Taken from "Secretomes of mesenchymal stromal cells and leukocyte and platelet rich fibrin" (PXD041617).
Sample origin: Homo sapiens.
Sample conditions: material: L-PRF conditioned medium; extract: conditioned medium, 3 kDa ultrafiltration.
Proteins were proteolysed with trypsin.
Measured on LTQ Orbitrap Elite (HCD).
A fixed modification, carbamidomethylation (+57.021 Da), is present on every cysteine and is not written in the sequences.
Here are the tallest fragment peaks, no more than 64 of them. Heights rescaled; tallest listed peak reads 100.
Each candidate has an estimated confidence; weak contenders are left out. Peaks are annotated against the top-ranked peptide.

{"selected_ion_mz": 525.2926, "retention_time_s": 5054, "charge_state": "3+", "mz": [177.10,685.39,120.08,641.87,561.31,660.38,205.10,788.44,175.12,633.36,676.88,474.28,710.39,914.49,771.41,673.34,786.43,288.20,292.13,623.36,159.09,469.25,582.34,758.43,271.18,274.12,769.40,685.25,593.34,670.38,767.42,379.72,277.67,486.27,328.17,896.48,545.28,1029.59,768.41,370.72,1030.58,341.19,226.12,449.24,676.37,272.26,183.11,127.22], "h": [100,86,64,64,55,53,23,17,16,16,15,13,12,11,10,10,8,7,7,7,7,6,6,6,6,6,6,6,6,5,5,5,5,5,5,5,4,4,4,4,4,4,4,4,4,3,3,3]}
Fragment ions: y1 at 175.12 | y2 at 288.20 | y3 at 474.28 | y4 at 561.31 | y5 at 660.38 | y6 at 788.44 | y8 at 1029.59 | y9^2+ at 593.34 | y10^2+ at 641.87 | y11^2+ at 685.39 | b2 at 205.10 | b3 at 292.13 | b5 at 545.28 | b6 at 673.34 | b7 at 786.43 | b8 at 914.49 | y2-17 at 271.18 | y6-17 at 771.41 | y10-17^2+ at 633.36 | y11-17^2+ at 676.88 | b3-18 at 274.12 | b6-18^2+ at 328.17 | b7-18 at 768.41 | b7-17 at 769.40 | a2 at 177.10 | a7 at 758.43 | SPR internal at 341.19 | SPRQ internal at 469.25 | VSWL internal at 486.27 | PRQIQ internal at 623.36 | imm. F at 120.08 | imm. W at 159.09
Peptide: GFSPRQIQVSWLR, 99%
PTMs: none | Molecular formula: C72H112N22O18 | Theoretical neutral mass: 1572.8525 Da | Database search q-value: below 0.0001 | Protein match: Immunoglobulin heavy constant mu (IGHM, P01871) | Specificity: one end was not made by the enzyme